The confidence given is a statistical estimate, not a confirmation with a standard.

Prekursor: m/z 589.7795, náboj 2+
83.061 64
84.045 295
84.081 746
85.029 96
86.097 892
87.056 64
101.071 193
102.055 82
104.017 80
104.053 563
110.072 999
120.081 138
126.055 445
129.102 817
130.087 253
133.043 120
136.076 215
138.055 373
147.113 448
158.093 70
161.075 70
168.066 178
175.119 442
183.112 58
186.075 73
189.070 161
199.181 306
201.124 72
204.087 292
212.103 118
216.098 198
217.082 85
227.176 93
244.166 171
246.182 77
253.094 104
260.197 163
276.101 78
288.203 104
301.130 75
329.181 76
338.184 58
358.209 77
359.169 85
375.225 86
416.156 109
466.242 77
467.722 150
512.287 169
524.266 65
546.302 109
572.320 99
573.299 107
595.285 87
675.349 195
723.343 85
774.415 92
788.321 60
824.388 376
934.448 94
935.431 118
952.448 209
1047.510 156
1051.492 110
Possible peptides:
- MGSEVYHN(+0.98)LK - 99%
PTMs: deamidation on N8 | Calculated monoisotopic mass: 1177.5438 Da | Explained intensity: 52% | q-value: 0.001 | Neutral mass: 1177.544 Da
Explained peaks: 84.045 is E-H2O immonium; 84.081 is K-NH3 immonium; 86.097 is L/I immonium; 102.055 is E immonium; 104.053 is M immonium; 110.072 is H immonium; 129.102 is y1-H2O; 130.087 is y1-NH3; 136.076 is Y immonium; 147.113 is y1; 161.075 is a2; 189.070 is b2; 260.197 is y2; 276.101 is b3; 375.225 is y3; 416.156 is YHN(+0.98) internal; 512.287 is y4; 524.266 is y9 2+; 675.349 is y5; 774.415 is y6; 1047.510 is y9

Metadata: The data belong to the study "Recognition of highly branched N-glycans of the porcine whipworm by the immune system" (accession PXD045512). This sample is of Trichuris suis origin. The digestion used trypsin. Acquired on Q Exactive.